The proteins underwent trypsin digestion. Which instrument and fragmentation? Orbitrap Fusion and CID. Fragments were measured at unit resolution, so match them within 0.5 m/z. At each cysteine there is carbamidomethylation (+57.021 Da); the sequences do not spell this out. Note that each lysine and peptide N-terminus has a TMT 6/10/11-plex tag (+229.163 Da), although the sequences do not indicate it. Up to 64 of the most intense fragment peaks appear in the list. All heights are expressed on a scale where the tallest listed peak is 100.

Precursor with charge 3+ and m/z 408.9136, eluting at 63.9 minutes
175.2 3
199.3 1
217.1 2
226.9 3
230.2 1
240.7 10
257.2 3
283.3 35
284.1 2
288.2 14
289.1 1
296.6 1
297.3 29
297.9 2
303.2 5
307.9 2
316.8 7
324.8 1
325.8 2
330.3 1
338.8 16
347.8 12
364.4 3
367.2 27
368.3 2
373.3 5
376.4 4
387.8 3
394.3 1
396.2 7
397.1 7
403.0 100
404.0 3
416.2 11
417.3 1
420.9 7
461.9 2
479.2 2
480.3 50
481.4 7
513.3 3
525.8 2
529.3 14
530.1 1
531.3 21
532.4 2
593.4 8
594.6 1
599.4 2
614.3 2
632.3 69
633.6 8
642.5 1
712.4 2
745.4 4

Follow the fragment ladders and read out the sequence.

The precursor is at m/z 408.9136, its charge is 3+, and its neutral mass is 1223.719 Da.

Take water plus a proton (19.018) as the start and read the y series from the C-terminus:
y1 175.2: +156.2 = R
y2 303.2: +128.0 = Q
y3 416.2: +113.0 = L/I
y4 531.3: +115.1 = D
y5 632.3: +101.0 = T
y6 745.4: +113.1 = L/I
Gap from the last y ion to MH+: 479.3 = a mass that would fit H + L/I, or S + Y, after taking off the terminal +229.16

b ions read from the N-terminal end; the starting point is a proton (1.007):
b1 367.2: +366.2 = H with the terminal +229.16
b2 480.3: +113.1 = L/I
b3 593.4: +113.1 = L/I

Match = HLLTDLQR, mass (calc.) = 1223.719 Da. The steps do not tell L from I, so the letters chosen there are not shown by the ladders.

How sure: 99%
Fragment annotation: y1 +R (175.2) | y2 +Q (303.2) | y3 +L (416.2) | y4 +D (531.3) | y5 +T (632.3) | y5(2+) (316.8) | y6 +L (745.4) | y6(2+) (373.3) | b1 +H (367.2) | b2 +L (480.3) | b2(2+) (240.7) | b3 +L (593.4) | b3(2+) (297.3) | b4(2+) +T (347.8) | b7(2+) +DLQ (525.8) | y4-18 (513.3) | b3-18(2+) (288.2) | b4-18(2+) (338.8) | b5-18(2+) (396.2) | precursor-18(3+) (403.0) | b1 iso1 (368.3) | y3 iso1 (417.3) | b2 iso1 (481.4) | y4 iso1 (532.4) | b3 iso1 (594.6)